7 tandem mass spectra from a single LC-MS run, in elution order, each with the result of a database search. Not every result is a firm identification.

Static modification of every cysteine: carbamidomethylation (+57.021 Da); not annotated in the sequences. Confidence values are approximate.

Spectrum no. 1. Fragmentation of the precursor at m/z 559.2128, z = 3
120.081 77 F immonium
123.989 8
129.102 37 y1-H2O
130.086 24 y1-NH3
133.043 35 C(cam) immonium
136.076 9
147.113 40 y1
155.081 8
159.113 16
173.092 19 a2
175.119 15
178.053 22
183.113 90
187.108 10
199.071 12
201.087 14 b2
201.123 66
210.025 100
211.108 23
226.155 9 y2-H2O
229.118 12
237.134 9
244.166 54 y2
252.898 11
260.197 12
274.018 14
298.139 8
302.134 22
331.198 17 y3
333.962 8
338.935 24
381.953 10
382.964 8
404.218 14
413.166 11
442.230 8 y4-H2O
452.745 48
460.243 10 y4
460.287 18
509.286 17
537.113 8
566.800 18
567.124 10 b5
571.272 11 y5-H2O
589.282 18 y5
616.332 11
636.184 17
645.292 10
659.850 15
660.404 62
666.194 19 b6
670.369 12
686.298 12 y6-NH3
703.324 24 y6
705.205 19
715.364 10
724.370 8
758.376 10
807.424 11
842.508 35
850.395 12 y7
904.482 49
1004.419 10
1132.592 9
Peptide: AESPEVCFNEESPK plus an iron(III) ion in place of three protons (+52.911 Da), site not determined
How sure: high, 90%

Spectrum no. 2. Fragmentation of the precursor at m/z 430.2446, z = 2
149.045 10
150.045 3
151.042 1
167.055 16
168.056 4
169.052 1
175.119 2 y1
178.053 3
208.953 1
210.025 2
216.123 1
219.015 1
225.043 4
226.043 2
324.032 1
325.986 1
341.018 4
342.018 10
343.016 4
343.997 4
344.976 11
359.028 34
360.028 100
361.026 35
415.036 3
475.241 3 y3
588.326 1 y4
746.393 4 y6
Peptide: IGTLYHR
How sure: moderate, 80%

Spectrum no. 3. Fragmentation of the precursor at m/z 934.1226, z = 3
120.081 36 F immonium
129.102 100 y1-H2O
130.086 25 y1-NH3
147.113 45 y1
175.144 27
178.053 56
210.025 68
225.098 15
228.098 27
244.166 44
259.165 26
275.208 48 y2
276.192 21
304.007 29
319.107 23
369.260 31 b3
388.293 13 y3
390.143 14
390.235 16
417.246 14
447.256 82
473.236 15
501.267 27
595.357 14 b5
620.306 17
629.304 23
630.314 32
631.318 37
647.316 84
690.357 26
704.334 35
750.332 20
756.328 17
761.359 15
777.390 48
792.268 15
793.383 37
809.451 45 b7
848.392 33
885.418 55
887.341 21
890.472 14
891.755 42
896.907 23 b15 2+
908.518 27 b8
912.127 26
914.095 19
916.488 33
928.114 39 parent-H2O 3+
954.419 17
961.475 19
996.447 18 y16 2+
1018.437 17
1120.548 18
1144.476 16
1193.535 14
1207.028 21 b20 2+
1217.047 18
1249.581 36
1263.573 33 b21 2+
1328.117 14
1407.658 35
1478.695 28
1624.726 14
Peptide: LVRPEVDVMCTAFHDNEETFLKK + a sodium ion in place of a proton (+21.982 Da) (site open)
How sure: low, 40%

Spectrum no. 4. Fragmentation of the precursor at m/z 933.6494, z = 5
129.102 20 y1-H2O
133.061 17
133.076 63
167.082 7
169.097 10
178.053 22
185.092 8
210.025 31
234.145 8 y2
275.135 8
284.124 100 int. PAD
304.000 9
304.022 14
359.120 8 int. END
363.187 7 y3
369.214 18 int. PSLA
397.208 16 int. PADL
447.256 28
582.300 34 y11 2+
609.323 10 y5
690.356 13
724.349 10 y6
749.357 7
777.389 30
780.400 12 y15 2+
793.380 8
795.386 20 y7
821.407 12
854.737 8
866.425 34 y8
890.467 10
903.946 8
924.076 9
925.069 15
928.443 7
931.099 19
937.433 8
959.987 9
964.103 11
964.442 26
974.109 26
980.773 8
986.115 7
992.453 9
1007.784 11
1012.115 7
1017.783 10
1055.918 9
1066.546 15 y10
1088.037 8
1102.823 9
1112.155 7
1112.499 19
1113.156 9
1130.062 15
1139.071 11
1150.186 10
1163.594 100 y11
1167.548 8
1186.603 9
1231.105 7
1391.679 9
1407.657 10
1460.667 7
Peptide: LK[+162.0528]ECCEKPLLEKSHCIAEVENDEMPADLPSLAADFVESK
How sure: very low, 25%
Other possibilities: LKECCEKPLLEK[+162.0528]SHCIAEVENDEMPADLPSLAADFVESK - very low, 5%

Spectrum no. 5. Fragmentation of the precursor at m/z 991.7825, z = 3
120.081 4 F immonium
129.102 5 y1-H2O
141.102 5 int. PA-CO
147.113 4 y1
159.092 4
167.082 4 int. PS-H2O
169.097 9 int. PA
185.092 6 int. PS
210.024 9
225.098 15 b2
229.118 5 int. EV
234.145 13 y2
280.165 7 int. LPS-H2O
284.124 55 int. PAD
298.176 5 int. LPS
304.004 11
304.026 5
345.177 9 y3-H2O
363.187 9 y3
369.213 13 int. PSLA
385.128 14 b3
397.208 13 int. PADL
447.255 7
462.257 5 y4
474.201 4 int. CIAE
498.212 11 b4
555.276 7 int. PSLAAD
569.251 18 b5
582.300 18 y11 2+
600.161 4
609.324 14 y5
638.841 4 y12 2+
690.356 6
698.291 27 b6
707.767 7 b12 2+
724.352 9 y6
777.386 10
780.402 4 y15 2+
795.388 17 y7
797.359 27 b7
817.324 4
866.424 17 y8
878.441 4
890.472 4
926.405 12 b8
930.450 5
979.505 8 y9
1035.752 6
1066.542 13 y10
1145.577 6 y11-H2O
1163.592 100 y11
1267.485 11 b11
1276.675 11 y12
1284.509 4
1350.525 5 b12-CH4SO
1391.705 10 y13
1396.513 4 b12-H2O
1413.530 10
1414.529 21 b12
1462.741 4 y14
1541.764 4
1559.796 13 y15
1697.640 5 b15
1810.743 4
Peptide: SHCIAEVEN[-17.0265]DEM[+15.9949]PADLPSLAADFVESK
How sure: moderate, 70%

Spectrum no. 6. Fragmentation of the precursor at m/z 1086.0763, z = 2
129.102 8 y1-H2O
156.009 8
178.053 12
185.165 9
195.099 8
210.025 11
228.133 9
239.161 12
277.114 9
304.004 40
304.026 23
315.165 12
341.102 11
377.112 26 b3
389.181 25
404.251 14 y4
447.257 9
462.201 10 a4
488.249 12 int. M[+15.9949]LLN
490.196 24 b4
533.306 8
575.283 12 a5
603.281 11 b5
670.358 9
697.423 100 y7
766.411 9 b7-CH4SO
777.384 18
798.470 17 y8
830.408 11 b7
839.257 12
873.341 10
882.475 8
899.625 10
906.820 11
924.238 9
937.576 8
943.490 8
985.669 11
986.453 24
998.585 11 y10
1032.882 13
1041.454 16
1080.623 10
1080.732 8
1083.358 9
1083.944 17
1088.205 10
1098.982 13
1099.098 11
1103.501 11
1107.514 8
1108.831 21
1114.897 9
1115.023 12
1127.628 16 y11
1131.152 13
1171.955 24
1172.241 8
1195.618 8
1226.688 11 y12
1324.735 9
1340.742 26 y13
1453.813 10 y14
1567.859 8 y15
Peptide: NDM[+15.9949]LLNINVESLTPPVASVK with an M+1 precursor
How sure: very high, 99%
Monoisotopic mass: 2169.1351 Da | Residues whose order the peaks leave open: N1-M3, S11-L12, P14-V16, A17-K20

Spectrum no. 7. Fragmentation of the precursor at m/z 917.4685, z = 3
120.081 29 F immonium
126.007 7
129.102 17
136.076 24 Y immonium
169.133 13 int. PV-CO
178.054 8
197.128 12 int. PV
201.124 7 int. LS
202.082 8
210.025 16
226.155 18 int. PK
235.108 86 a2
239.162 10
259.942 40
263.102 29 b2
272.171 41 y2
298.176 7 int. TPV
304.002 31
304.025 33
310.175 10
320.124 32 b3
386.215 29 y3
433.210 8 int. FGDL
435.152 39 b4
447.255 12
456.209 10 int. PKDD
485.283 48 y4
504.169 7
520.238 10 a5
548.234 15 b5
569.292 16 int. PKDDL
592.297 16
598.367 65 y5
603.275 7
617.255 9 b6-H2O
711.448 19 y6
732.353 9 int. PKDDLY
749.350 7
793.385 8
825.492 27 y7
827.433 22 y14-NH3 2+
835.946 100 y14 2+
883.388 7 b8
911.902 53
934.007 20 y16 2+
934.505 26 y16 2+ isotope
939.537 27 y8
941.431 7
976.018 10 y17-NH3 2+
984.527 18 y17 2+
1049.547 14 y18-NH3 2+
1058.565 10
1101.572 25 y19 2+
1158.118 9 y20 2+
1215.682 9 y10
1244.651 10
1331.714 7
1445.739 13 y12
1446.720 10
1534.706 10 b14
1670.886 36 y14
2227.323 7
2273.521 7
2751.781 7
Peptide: DFGDLSFTPVPKDDLYNNLIVNPR with an M+1 precursor
How sure: very high, 99%
Monoisotopic mass: 2748.3759 Da | Residues whose order the peaks leave open: D1-F2, S6-F7, P9-V10, P11-K12, L15-Y16, P23-R24

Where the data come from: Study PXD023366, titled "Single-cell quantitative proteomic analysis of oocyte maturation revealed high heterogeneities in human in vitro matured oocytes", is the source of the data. Sample origin: Homo sapiens. Cleaved with trypsin. Fragmentation by HCD; spectra measured on Q Exactive HF.